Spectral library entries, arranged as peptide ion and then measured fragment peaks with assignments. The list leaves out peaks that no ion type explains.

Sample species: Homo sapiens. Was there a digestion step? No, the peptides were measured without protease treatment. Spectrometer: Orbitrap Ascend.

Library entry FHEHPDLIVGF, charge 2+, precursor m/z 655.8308
(120.081 2040) "imm F"
(157.097 255) "VG internal"
(166.086 1779) "y1"
(223.108 1628) "y2"
(267.108 223) "HE internal"
(285.136 623) "b2"
(322.177 707) "y3"
(326.172 344) "PDL internal"
(414.180 402) "b3"
(523.244 295) "a4"
(551.238 1188) "b4"
(763.318 2781) "b6"
(848.409 1493) "a7"
(876.399 9185) "b7"
(961.496 3201) "a8"
(989.486 10000) "b8"
(1088.554 3157) "b9"
(1145.576 1220) "b10"
Assignment confidence: 0.99

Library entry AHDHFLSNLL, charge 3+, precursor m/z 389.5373
(120.081 6718) "imm F"
(132.102 3091) "y1"
(209.104 1517) "b2"
(253.093 1434) "HD internal"
(324.131 918) "b3"
(400.163 926) "DHF internal"
(433.196 854) "a4"
(461.190 3999) "b4"
(580.265 1618) "a5"
(608.258 10000) "b5"
(693.346 4702) "a6"
(721.341 6226) "b6"
(790.365 9403) "b7-H2O"
(808.374 3850) "b7"
(904.412 2666) "b8-H2O"
(922.417 6841) "b8"
Assignment confidence: 0.99

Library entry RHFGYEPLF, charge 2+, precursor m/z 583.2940
(120.081 1147) "imm F"
(136.076 1379) "imm Y"
(166.086 607) "y1"
(183.149 1432) "PL-CO internal"
(211.144 962) "PL internal"
(227.103 475) "EP internal"
(279.170 369) "y2"
(294.167 490) "b2"
(331.164 402) "b5^2"
(376.223 1096) "y3"
(441.237 420) "b3"
(498.258 679) "b4"
(661.322 1372) "b5"
(762.366 1126) "a6"
(790.364 6177) "b6"
(887.415 10000) "b7"
(972.506 1085) "a8"
(1000.503 1921) "b8"
Assignment confidence: 0.99

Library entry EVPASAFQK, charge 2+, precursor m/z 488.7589
(120.081 204) "imm F"
(129.102 200) "y1-H2O"
(141.102 254) "PA-CO internal"
(169.097 221) "PA internal"
(201.123 2585) "a2"
(229.118 170) "b2"
(493.277 194) "y4"
(580.309 1250) "y5"
(651.346 1268) "y6"
(730.388 347) "y7-H2O"
(748.399 10000) "y7"
Assignment confidence: 0.99

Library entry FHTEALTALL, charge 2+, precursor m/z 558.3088
(120.081 2269) "imm F"
(132.102 799) "y1"
(197.129 591) "LT-H2O internal"
(215.139 431) "LT internal"
(245.186 2094) "y2"
(285.134 844) "b2"
(436.219 767) "b8^2"
(586.262 897) "b5"
(699.346 1865) "b6"
(782.384 6328) "b7-H2O"
(800.394 2289) "b7"
(843.436 529) "a8"
(853.421 10000) "b8-H2O"
(871.432 9951) "b8"
(966.509 380) "b9-H2O"
(984.522 2324) "b9"
Assignment confidence: 0.99